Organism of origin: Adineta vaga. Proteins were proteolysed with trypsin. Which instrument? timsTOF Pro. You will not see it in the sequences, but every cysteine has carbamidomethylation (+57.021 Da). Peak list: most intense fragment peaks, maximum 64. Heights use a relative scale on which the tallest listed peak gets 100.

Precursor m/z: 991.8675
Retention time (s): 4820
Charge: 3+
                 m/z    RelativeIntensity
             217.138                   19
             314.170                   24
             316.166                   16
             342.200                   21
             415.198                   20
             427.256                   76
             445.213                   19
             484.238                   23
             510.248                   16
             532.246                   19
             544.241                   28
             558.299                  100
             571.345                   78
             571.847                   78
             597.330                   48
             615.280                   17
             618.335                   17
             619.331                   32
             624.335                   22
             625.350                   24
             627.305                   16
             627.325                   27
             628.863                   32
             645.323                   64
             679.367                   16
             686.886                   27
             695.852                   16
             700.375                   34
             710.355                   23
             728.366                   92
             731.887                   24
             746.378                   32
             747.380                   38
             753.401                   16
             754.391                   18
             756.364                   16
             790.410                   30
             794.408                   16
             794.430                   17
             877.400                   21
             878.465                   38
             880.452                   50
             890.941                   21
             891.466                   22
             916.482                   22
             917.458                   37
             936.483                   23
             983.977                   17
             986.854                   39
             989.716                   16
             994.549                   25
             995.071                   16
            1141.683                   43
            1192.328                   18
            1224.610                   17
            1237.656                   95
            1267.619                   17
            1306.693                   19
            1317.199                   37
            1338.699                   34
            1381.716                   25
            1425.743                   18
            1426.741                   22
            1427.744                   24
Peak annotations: 1141.683 y10; 571.345 y10(2+); 628.863 y11(2+) +D; 342.200 b3 +IVE; 790.410 b7; 571.847 y10(2+) iso1
Match: IVEPDVHNLGDISTLNDPSVVEELIKK
Reliability: toss-up, 60%
Observed mass: 2972.581 Da